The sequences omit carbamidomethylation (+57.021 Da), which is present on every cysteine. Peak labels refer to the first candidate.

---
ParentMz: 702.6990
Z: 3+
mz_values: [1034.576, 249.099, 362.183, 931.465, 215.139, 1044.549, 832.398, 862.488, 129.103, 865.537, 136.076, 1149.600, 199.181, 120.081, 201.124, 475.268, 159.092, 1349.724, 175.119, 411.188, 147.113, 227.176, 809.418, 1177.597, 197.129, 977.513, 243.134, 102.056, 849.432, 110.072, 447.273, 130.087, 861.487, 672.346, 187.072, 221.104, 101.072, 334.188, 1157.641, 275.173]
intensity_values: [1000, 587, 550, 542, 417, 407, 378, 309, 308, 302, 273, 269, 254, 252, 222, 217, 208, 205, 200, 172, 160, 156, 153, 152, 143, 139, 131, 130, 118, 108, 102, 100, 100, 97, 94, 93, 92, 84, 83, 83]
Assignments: Imm-Q at 101.072; a1+ at 102.056; Imm-H at 110.072; y1-H2O+ at 129.103; y1-NH3+ at 130.087; y1+ at 147.113; a2+ at 215.139; b2+ at 243.134; y3+ at 275.173; b4-H2O+ at 411.188; y10+ at 1034.576; y11+ at 1149.600; y13+ at 1349.724
First choice: ELADATGVSLDPNAVQHLAGK - 0.90
PTMs: none
Formula: C90H148N26O32
Calculated mass: 2105.0753 Da
Share of listed intensity explained: 34%
Bonds covered: 6 of 20
Species: Trypanosoma brucei
Observed mass: 2105.075 Da
Stretches of unproven order: E1-L2, A3-V8, S9-L10, P12-L18, A19-G20

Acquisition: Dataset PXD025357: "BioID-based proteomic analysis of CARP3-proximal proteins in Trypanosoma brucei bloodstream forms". This one is from Trypanosoma brucei. Sample conditions: material: cells; time: bloodstream form. Enzyme: trypsin. Instrument = Q Exactive. Processing: isotope clusters collapsed and converted to charge 1; other peaks left as measured.